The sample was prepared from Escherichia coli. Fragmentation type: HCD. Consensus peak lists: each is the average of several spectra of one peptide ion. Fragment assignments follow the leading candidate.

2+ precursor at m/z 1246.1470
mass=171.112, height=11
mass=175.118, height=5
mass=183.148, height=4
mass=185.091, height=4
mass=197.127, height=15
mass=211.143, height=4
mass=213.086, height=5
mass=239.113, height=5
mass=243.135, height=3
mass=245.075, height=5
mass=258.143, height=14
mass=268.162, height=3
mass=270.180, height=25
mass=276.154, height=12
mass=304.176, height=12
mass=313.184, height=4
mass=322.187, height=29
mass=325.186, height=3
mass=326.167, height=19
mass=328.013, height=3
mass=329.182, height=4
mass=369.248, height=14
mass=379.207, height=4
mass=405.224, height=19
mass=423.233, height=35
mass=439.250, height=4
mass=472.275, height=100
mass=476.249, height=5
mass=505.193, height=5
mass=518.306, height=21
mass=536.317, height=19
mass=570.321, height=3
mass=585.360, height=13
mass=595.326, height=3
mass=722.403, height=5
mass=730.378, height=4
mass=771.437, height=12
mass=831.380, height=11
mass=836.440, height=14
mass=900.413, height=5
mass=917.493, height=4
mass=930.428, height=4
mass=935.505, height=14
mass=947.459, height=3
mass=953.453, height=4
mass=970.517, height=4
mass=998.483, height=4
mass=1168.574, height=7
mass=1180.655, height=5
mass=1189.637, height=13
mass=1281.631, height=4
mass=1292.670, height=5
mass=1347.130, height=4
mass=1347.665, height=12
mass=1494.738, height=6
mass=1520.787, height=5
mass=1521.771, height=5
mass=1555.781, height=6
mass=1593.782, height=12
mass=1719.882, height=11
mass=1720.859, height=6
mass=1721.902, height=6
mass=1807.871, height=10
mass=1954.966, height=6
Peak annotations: 276.154 = y2 +EK, 472.275 = y4 +PV, 585.360 = y5 +L, 771.437 = y6 +W, 322.187 = b3 +AIH, 423.233 = b4 +T, 536.317 = b5 +L, 722.403 = b6 +W, 836.440 = b7 +N, 935.505 = b8 +V, 1292.670 = b11 +LDE, 1520.787 = b13 +LD, 1720.859 = b15 +Q[+0.9840]A, 258.143 = y2-H2O, 304.176 = b3-H2O, 405.224 = b4-H2O, 518.306 = b5-H2O, 917.493 = b8-H2O, 183.148 = internal-LP-CO, 197.127 = internal-PV, 211.143 = internal-LP, 239.113 = internal-HT, 243.135 = internal-EL, 245.075 = internal-DE, 326.167 = internal-PVE, 439.250 = internal-LPVE, 1521.771 = b13 13C
Potential peptides:
1. AIHTLWNVLDELDQ[+0.9840]AWLPVEK (prob. 70%)
2. AIHTLWN[+0.9840]VLDELDQAWLPVEK (prob. 30%)
Protein match: 2,3-bisphosphoglycerate-dependent phosphoglycerate mutase (gpmA, P62707); Residues: 63-83; Taxon: Escherichia coli